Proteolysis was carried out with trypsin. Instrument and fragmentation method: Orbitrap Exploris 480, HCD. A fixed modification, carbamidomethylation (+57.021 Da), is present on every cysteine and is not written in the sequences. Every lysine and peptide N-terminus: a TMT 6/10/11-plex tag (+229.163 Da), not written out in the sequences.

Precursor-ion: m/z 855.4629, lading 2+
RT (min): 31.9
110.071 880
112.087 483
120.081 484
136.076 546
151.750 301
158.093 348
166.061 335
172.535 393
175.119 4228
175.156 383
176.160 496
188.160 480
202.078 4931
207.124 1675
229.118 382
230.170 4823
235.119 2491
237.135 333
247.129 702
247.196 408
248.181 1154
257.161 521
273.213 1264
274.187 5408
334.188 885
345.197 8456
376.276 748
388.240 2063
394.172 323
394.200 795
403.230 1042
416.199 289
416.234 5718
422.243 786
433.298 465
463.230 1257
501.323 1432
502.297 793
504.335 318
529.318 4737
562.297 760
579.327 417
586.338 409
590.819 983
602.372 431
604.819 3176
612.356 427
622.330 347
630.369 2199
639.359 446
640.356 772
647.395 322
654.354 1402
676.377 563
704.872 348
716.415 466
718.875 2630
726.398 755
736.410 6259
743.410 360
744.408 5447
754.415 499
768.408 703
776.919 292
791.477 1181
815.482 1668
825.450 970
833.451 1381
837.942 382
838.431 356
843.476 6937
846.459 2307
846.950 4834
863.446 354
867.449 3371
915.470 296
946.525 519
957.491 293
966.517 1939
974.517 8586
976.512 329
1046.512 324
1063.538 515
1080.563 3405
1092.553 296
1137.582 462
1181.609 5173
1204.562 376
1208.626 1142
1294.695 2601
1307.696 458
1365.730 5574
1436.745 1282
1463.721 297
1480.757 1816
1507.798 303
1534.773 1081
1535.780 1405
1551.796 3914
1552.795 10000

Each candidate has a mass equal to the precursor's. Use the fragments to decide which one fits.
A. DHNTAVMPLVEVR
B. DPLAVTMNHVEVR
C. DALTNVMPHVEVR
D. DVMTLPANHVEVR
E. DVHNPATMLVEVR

C. Matched b and y fragment ions: 17 for A, 15 for B, 26 for C, 15 for D and 15 for E.

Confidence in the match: 0.99
Assignments: y1 at 175.12, y2 at 274.19, y3 at 403.23, y4 at 502.30, y5 at 639.36, y6 at 736.41, y7 at 867.45, y8 at 966.52, y9 at 1080.56, y10 at 1181.61, y11 at 1294.70, y12 at 1365.73, b1 at 345.20, b2 at 416.23, b3 at 529.32, b4 at 630.37, b5 at 744.41, b6 at 843.48, b7 at 974.52, b9 at 1208.63, b9++ at 604.82, b10 at 1307.70, b10++ at 654.35, b11 at 1436.75, b11++ at 718.88, b12++ at 768.41, y1-NH3 at 158.09, y2-NH3 at 257.16, y5-NH3 at 622.33, y9-NH3 at 1063.54, b4-H2O at 612.36, b5-H2O at 726.40, b7-NH3 at 957.49, a2 at 388.24, a3 at 501.32, a4 at 602.37, a5 at 716.42, a6 at 815.48, a7 at 946.53, precursor-H2O++ at 846.46, precursor-NH3++ at 846.95, PH-CO internal at 207.12, VE internal at 229.12, PH internal at 235.12, HV internal at 237.14, PHV internal at 334.19, PHVE internal at 463.23, PHVEV internal at 562.30, Imm-H at 110.07, Imm-R-NH3 at 112.09, tag ion at 230.17